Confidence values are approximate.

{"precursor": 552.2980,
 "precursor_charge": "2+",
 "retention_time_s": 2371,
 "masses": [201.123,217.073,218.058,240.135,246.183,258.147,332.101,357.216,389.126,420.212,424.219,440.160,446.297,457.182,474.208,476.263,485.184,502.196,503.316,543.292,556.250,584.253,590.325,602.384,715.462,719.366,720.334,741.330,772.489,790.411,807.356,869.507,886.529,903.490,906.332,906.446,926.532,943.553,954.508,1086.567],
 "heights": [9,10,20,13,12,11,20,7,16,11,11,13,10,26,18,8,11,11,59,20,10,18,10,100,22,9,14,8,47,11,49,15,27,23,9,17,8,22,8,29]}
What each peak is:
- int(TV), 201.123
- b2, 218.058
- y2, 246.183
- b3, 332.101
- b4, 389.126
- y4, 446.297
- y5, 503.316
- prec-H2O++, 543.292
- b6-NH3, 584.253
- y6, 602.384
- y7, 715.462
- b8-H2O, 741.330
- y8, 772.489
- y9-NH3, 869.507
- y9, 886.529
- y10-NH3, 926.532
- y10, 943.553
Sequence: C[+57.0215]GNGIVGTVVK
Assignment confidence: very high, 99%
Modifications: carbamidomethylation on C1
Theoretical neutral mass: 1102.5805 Da
Bonds covered: 8 of 10

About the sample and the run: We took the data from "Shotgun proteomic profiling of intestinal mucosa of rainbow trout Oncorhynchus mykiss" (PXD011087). The sample was taken from Oncorhynchus mykiss. Sample conditions: material: posterior intestinal mucosa; treatment: mock exposure (sterile tryptic soya broth); time: 3 days post exposure; extract: FASP tryptic digest. Enzyme used for proteolysis: trypsin. Instrument | TripleTOF 5600.